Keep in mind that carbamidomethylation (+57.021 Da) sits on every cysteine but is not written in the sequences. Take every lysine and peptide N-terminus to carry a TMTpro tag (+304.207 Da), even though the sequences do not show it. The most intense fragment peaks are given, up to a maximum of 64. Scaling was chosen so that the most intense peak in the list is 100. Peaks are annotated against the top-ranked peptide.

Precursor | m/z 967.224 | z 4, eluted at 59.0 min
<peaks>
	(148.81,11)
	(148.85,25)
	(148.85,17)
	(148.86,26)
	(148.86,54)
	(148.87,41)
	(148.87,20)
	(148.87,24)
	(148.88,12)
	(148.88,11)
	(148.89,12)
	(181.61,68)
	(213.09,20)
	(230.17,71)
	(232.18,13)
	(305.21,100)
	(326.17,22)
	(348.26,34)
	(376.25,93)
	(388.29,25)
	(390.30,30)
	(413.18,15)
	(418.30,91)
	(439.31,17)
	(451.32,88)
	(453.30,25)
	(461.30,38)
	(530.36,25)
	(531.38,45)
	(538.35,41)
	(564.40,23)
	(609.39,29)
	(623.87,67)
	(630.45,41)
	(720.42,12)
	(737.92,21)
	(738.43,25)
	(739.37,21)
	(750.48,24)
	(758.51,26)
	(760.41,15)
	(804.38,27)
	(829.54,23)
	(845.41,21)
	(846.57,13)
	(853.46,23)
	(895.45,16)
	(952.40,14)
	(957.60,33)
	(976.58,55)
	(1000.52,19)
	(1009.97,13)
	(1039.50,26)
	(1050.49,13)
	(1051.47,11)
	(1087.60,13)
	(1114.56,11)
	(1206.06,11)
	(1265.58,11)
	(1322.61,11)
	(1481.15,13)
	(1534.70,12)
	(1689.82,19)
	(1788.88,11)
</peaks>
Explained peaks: {"y(1)+ +K": 451.32, "y(2)+ +S": 538.35, "y(3)+ +A": 609.39, "y(4)+ +E": 738.43, "y(5)+ +D": 853.46, "y(6)+ +F": 1000.52, "y(7)+ +N": 1114.56, "y(8)+ +E(na)": 1265.58, "y(10)++ +LV": 739.37, "y(12)+ +PD": 1689.82, "y(12)++": 845.41, "y(13)+ +V": 1788.88, "y(15)++ +DD": 1009.97, "y(23)++": 1481.15, "b(1)+ +A": 376.25, "b(3)++ +PK": 453.30, "b(6)++ +PED": 623.87, "b(8)++ +ID": 737.92, "b(13)++": 1039.50, "y(4)-H2O+": 720.42, "a(1)+": 348.26, "internal PDL": 326.17, "intact tag": 305.21}
Likeliest peptide: APKPEDIDEEDDDVPDLVENFDEASK and a sodium ion in place of a proton (+21.982 Da), position not fixed by the fragments
Chance of being right: 0.90
Precursor neutral mass: 3864.867 Da

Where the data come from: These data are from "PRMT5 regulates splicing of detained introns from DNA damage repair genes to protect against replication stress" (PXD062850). The biological source of the sample is Homo sapiens. Sample conditions: material: Merkel cell carcinoma cells. Protease for the digest: trypsin. The measurements used Orbitrap Eclipse as the mass spectrometer and HCD for fragmentation.